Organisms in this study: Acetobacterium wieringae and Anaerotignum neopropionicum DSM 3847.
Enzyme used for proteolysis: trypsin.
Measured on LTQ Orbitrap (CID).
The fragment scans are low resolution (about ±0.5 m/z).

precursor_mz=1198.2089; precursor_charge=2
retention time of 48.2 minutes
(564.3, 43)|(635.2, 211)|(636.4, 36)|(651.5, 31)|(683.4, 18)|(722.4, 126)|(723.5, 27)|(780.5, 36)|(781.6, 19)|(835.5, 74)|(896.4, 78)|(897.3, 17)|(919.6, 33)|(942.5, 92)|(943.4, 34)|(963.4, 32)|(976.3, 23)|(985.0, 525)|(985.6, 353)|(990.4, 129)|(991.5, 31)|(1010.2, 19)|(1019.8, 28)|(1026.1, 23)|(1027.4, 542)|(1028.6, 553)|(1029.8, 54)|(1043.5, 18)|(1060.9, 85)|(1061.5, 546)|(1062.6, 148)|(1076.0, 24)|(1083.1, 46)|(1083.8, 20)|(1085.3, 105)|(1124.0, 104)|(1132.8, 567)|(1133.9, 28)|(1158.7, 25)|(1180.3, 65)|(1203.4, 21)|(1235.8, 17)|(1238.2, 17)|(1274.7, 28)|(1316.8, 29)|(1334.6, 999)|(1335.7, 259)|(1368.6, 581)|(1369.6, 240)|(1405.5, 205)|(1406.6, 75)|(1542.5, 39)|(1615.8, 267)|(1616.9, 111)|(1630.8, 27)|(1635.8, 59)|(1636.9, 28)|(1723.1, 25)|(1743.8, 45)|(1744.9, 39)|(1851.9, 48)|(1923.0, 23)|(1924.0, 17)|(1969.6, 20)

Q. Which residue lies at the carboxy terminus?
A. That is leucine or isoleucine (L/I).

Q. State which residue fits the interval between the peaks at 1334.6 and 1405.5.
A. The gap is 70.9, which matches alanine (A), residue mass 71.0.

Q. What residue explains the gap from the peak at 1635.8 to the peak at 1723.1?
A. The interval measures 87.3 and matches serine (S), residue mass 87.0.

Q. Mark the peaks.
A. 1027.4 is y(10) | 1334.6 is y(13) | 1405.5 is y(14) | 1615.8 is y(16) | 1743.8 is y(17) | 985.0 is y(20)++ | 1028.6 is y(21)++ | 1085.3 is y(22)++ | 990.4 is b(10) | 1061.5 is b(11) | 1158.7 is b(12) | 1368.6 is b(14) | 1635.8 is b(17) | 1723.1 is b(18) | 1851.9 is b(19) | 1923.0 is b(20) | 1076.0 is y(22)-H2O++ | 635.2 is b(7)-NH3 | 1043.5 is b(11)-H2O | 1124.0 is b(23)-NH3++ or b(23)-H2O++ | 1132.8 is b(23)++ or y(23)-H2O++ | 991.5 is b(10) 13C | 1062.6 is b(11) 13C | 1335.7 is y(13) 13C | 1369.6 is b(14) 13C | 1406.6 is y(14) 13C | 1616.9 is y(16) 13C | 1636.9 is b(17) 13C | 1744.9 is y(17) 13C | 1924.0 is b(20) 13C

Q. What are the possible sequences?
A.
1) LILSPGAKPIAPPIPGLSEAQNVL [firm]

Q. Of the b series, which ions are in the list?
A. b10, b11, b12, b14, b17, b18, b19 and b20.

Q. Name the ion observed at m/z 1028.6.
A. Peak at m/z 1028.6, assigned y(21)++: the last 21 residues (SPGAKPIAPPIPGLSEAQNVL), charge 2+.

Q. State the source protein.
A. Pyridine nucleotide-disulfide oxidoreductase (FXB42_05925, A0A5D0WR22, Acetobacterium wieringae), residues 109 to 132 (other genes whose proteins hold it: 2).

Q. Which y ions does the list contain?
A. y10, y13, y14, y16, y17, y20, y21 and y22.